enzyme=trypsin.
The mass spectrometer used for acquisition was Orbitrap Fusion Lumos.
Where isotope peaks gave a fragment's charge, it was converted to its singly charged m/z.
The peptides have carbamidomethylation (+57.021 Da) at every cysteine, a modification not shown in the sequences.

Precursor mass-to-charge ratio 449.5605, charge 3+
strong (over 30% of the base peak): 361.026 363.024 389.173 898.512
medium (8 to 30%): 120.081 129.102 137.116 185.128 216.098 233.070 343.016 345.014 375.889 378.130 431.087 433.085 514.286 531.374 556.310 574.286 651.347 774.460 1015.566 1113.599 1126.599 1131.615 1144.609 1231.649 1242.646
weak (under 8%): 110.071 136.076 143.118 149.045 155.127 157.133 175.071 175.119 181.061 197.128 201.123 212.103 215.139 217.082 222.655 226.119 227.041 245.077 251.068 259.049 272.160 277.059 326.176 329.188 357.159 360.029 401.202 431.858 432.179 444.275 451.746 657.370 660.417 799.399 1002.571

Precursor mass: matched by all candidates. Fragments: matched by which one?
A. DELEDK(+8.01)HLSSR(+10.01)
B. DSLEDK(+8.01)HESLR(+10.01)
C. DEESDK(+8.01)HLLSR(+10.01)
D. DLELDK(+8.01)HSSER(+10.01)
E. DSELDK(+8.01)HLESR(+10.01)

E, which is DSELDK(+8.01)HLESR(+10.01). Matched fragment ions of the b and y series: 4 for A, 7 for B, 4 for C, 3 for D and 10 for E.

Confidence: near certain
Peak annotations:
* 1015.566 = y8
* 1144.609 = y9
* 1126.599 = y9-H2O
* 651.347 = y5
* 1231.649 = y10
* 514.286 = y4
* 185.128 = y1
* 175.071 = a2
* 451.746 = y7^2
* 272.160 = y2
* 110.071 = imm. H
* 326.176 = y5^2
* 401.202 = y3